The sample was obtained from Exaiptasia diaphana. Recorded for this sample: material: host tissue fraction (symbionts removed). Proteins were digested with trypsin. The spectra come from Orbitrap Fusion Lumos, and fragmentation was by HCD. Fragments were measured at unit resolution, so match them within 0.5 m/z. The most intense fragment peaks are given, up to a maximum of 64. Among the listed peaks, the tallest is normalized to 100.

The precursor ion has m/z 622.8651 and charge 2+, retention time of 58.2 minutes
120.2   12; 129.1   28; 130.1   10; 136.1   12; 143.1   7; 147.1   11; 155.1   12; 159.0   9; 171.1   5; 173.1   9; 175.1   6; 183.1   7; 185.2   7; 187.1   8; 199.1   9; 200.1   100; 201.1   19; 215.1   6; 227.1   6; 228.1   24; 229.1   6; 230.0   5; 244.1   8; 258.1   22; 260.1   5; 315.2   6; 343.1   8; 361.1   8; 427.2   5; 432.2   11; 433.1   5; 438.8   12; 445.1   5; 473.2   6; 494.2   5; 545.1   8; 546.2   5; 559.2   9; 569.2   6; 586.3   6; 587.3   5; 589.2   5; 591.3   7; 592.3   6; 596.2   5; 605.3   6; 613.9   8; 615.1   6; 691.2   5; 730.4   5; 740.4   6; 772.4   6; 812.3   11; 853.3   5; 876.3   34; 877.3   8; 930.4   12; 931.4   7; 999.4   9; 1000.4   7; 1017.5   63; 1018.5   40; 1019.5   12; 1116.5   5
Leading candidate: (cam)-AVSGTNLIATLK [70%]
Observed mass: 1243.716 Da
Fragment annotation: 147.1 y1, 260.1 y2, 361.1 y3, 432.2 y4, 772.4 y7, 930.4 y9, 1017.5 y10, 1116.5 y11, 228.1 b2, 315.2 b3, 473.2 b5, 343.1 y3-H2O, 569.2 b6-H2O, 200.1 a2, 445.1 a5, 129.1 b1 or y1-H2O, 559.2 a6 or y11²⁺, 613.9 precursor-H2O²⁺, 931.4 y9 iso1, 1018.5 y10 iso1